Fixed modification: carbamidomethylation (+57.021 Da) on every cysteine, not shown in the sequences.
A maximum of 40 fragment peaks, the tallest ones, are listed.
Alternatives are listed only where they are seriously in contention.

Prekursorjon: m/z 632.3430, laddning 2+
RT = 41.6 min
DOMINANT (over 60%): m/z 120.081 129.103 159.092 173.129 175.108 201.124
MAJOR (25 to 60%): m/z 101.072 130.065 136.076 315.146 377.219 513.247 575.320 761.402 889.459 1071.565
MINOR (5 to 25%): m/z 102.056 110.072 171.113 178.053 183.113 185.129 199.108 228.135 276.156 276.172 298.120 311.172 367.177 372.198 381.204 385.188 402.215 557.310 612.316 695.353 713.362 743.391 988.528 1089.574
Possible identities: {"KFTPTWQVTVG": "confident, 99%"}
Mods: none; Precursor error: +4.4 ppm; Matched intensity: 74%; Order not shown by the fragments: K1-F2, P4-T5, V10-G11
Annotation: 173.129 (int. VT-CO); 201.124 (int. VT); 159.092 (Imm-W); 175.108 (y2); 120.081 (Imm-F); 377.219 (b3); 889.459 (b7); 513.247 (int. PTWQ); 575.320 (b5); 1071.565 (b9-H2O); 761.402 (b6); 101.072 (Imm-Q); 315.146 (int. WQ); 183.113 (int. VT-H2O); 988.528 (b8); 612.316 (int. PTWQV); 276.172 (b2); 385.188 (int. PTW); 557.310 (b5-H2O); 199.108 (int. TP); 171.113 (int. TP-CO); 228.135 (int. QV); 381.204 (b6^2+); 1089.574 (b9); 743.391 (b6-H2O); 367.177 (int. PTW-H2O); 276.156 (y3); 372.198 (b6-H2O^2+); 713.362 (int. PTWQVT)

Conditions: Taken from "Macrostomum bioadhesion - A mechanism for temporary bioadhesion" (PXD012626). This one is from Macrostomum lignano. Experimental condition: strain: DV1; material: tail tissue; extract: deglycosylated. The proteins were cleaved with Lys-N. Instrument: Q Exactive; fragmentation: HCD.